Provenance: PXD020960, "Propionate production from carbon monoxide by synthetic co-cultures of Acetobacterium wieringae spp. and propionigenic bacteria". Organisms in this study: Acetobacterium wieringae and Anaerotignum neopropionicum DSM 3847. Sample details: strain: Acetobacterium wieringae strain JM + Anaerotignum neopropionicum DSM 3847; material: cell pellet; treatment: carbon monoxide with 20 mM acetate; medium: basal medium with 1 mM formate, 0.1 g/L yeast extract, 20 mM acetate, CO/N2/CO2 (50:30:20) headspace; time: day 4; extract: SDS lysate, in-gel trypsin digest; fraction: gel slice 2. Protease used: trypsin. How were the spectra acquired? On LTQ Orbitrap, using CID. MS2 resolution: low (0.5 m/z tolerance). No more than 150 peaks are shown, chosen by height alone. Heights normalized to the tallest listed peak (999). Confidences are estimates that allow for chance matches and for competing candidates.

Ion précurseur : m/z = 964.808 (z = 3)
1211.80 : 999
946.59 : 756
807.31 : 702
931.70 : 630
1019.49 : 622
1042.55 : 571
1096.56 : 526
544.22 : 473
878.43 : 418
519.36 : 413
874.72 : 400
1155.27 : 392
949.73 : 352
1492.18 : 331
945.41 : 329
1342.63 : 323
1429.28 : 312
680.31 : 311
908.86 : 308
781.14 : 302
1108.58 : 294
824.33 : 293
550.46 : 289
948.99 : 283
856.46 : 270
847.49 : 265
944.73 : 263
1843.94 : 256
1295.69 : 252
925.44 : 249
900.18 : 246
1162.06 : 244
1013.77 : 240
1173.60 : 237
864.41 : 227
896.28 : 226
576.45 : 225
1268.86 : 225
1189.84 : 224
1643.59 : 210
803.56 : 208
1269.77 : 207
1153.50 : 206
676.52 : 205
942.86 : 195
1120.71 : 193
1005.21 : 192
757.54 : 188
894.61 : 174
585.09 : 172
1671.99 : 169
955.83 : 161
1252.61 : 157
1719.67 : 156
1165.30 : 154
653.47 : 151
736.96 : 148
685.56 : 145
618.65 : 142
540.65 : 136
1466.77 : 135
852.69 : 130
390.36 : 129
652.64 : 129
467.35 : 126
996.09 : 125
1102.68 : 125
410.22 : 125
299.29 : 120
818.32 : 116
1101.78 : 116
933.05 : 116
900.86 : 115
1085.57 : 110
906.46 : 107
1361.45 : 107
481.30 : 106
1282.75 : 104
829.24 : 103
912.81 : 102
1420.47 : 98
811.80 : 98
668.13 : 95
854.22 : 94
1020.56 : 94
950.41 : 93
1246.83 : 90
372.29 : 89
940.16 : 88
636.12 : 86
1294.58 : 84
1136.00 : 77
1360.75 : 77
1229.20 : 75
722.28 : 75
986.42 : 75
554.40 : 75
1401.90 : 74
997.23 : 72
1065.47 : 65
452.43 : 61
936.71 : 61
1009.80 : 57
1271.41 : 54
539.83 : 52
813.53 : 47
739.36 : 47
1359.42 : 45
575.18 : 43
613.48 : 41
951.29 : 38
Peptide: TALNAITESLSSTMADINNAAGQVESGAR - 0.99
Elemental formula: C117H198N36O47S | Theoretical neutral mass: 2891.3931 Da | Intensity explained: 21% | Stretches of unproven order: T1-A2, L3-A5, E8-L10, S12-M14, D16-I17, G22-Q23, S26-R29
Explained peaks:
1211.80 y(24)(2+)
519.36 y(5)
874.72 y(9)
1155.27 y(23)(2+)
945.41 y(10)
908.86 b(18)-H2O(2+)
1173.60 y(12)
1268.86 y(13)-H2O
803.56 y(8)
1269.77 y(13)-H2O 13C
736.96 y(15)(2+)
685.56 b(7)
618.65 y(6)
390.36 y(4)
1101.78 b(11)
372.29 y(4)-H2O or a(4)
940.16 y(19)(2+)
1360.75 y(27)(2+)
1401.90 y(14)